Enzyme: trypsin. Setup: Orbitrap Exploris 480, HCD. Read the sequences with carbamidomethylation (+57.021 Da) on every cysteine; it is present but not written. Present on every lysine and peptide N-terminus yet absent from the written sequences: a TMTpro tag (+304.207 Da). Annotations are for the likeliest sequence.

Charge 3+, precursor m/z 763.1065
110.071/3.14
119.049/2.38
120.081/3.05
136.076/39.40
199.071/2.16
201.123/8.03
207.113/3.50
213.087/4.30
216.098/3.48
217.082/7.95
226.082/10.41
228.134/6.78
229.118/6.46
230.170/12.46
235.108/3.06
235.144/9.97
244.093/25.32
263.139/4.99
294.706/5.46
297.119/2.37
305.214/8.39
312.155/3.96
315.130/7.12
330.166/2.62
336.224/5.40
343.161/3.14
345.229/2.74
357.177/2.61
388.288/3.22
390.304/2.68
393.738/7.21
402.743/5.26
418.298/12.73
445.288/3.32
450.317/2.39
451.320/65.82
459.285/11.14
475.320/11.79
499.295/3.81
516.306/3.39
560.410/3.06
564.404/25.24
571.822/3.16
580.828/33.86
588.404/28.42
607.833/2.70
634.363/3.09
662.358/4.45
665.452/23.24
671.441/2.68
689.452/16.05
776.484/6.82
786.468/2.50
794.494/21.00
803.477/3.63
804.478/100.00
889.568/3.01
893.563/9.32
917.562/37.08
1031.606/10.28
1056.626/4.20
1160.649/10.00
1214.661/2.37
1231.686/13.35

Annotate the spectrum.
451.320: y1, 564.404: y2, 665.452: y3, 794.494: y4, 893.563: y5, 1056.626: y6, 418.298: b1, 475.320: b2, 588.404: b3, 689.452: b4, 804.478: b5, 917.562: b6, 1031.606: b7, 1160.649: b8, 1231.686: b9, 776.484: y4-H2O, 671.441: b4-H2O, 786.468: b5-H2O, 1214.661: b9-NH3, 390.304: a1, 560.410: a3, 889.568: a6, 199.071: internal TD-H2O, 201.123: internal DI-CO, 207.113: internal AY-CO, 216.098: internal NE-CO, 217.082: internal TD, 226.082: internal NE-H2O, 228.134: internal IN, 229.118: internal DI, 235.108: internal AY, 235.144: internal YV-CO, 244.093: internal NE, 263.139: internal YV, 297.119: internal NEA-H2O, 312.155: internal LTD-H2O, 315.130: internal NEA, 330.166: internal LTD, 343.161: internal DIN, 357.177: internal INE, 136.076: imm(Y), 305.214: cleaved tag

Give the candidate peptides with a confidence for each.
LGLTDINEAYVETLK
Match probability: 99%

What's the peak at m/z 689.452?
At m/z 689.452: b4, corresponding to the first 4 residues (LGLT), charge 1+.

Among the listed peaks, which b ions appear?
b1, b2, b3, b4, b5, b6, b7, b8 and b9.